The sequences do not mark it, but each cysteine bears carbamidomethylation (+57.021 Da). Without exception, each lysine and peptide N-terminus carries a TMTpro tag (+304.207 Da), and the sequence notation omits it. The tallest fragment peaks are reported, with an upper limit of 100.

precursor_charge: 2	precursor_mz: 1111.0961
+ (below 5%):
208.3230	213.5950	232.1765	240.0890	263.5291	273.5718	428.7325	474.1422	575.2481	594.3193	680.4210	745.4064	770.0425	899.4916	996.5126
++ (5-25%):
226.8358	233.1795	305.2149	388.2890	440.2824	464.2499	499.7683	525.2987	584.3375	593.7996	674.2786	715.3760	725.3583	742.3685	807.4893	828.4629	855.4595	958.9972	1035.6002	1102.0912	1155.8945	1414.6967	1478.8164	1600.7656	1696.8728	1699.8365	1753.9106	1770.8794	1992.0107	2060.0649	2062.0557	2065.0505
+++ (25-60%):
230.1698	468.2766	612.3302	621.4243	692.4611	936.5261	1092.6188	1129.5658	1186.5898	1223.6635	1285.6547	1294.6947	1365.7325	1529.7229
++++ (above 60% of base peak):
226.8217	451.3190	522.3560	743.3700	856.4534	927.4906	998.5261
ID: YGSMIAAMGVEDAVAK (confidence 65%) / YGSMLAAMGVEDAVAK (confidence 35%)
The sequence fits with Ile and with Leu.
Measured neutral mass: 2220.178 Da
Fragment matches (first sequence):
305.2149 → cleaved tag
440.2824 → a1
451.3190 → y1
468.2766 → b1
522.3560 → y2
525.2987 → b2
584.3375 → a3
594.3193 → b3-H2O
612.3302 → b3
621.4243 → y3
692.4611 → y4
715.3760 → a4
725.3583 → b4-H2O
743.3700 → b4
807.4893 → y5
828.4629 → a5
856.4534 → b5
899.4916 → a6
927.4906 → b6
936.5261 → y6
998.5261 → b7
1035.6002 → y7
1092.6188 → y8
1102.0912 → precursor-H2O++
1129.5658 → b8
1186.5898 → b9
1223.6635 → y9
1285.6547 → b10
1294.6947 → y10
1365.7325 → y11
1414.6967 → b11
1478.8164 → y12
1529.7229 → b12
1600.7656 → b13
1699.8365 → b14
1753.9106 → y15
1770.8794 → b15

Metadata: Sample species: Bdellovibrio bacteriovorus HD100. The sample: strain: HD100 and K-12 MG1655; material: cell pellet; genotype: wild type; medium: Ca/HEPES buffer. Digestion of the proteins employed trypsin. Data acquired on Orbitrap Fusion Lumos.